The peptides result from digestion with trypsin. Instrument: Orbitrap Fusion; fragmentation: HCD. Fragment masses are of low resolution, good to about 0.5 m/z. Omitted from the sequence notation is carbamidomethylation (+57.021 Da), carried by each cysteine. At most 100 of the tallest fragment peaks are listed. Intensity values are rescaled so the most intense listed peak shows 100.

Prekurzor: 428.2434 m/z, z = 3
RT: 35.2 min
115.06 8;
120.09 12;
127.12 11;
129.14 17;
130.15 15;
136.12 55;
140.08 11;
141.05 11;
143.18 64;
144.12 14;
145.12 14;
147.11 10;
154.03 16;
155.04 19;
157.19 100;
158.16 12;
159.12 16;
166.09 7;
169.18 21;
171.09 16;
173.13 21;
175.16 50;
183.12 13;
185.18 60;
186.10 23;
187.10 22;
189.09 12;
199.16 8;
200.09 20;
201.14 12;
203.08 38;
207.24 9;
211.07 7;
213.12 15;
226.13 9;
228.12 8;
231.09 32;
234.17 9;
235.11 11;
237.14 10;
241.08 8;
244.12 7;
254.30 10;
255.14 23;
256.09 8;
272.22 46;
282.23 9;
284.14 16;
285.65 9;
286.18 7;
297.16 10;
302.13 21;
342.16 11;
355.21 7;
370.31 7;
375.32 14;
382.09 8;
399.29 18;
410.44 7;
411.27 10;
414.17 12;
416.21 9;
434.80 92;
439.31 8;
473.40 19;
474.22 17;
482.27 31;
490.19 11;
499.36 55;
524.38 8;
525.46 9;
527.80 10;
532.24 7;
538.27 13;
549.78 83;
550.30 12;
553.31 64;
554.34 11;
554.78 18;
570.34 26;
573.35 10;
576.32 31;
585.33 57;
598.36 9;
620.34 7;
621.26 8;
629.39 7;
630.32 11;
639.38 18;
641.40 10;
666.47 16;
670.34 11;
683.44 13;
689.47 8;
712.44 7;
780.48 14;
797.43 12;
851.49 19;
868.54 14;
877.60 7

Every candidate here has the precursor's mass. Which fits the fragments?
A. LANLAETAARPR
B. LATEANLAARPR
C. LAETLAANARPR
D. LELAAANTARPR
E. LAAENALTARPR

B = LATEANLAARPR.

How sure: 99%
Explained peaks: 157.19 a2 or y1-18, 175.16 y1, 185.18 b2, 255.14 y2-17, 272.22 y2, 286.18 b3, 342.16 y6^2, 399.29 y7^2, 411.27 y3-17, 434.80 y8^2, 499.36 y4, 549.78 y10^2, 553.31 y5-17, 554.34 y5-17 13C, 554.78 b11^2, 570.34 y5, 585.33 y11^2, 683.44 y6, 797.43 y7, 868.54 y8